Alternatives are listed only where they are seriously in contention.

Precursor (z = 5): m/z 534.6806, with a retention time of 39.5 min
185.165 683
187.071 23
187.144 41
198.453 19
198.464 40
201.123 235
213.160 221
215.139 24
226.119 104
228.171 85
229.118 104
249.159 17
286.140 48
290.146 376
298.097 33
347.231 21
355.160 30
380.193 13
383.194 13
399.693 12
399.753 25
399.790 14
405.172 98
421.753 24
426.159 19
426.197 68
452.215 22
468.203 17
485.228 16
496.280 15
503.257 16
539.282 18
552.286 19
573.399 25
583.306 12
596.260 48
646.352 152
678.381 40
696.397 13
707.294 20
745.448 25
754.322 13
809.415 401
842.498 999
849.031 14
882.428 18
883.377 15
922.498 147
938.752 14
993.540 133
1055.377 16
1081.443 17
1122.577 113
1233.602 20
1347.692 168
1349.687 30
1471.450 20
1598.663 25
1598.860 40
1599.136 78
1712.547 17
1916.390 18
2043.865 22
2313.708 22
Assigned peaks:
mz,ion
185.165,a2
187.071,internal EG
201.123,internal VE-CO
213.160,b2
226.119,internal PQ
229.118,internal VE
286.140,internal VEG
290.146,y2
298.097,internal C[Carbamidomethyl]H
355.160,internal PQE
405.172,y3
426.197,internal PQEA
468.203,internal GIC[Carbamidomethyl]H
539.282,internal PQEAI
646.352,y5
809.415,y6
922.498,y7
993.540,y8
1122.577,y9
1233.602,y10-NH3
1347.692,y11
Best match: VIVEGIC[Carbamidomethyl]HQGTKPQEAIYIKDDR
Certainty: highly likely, 90%
Could also be: nothing close
Theoretical neutral mass: 2668.3643 Da | Bond coverage: 9 of 22 | Measured neutral mass: 2668.367 Da | Residues whose order the peaks leave open: V1-I2, V3-K12, P13-Q14, I19-K20, D22-R23
Probably mixed in: VKPGDIISIK, charge 2, m/z 535.33; its peaks: b2 228.171, y3 347.231, y5 573.399, y7 745.448, y8 842.498

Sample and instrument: Species of origin: Schistosoma mansoni. Sample details: material: esophageal fragment; time: adult, 45 days after mouse infection. Protease: trypsin.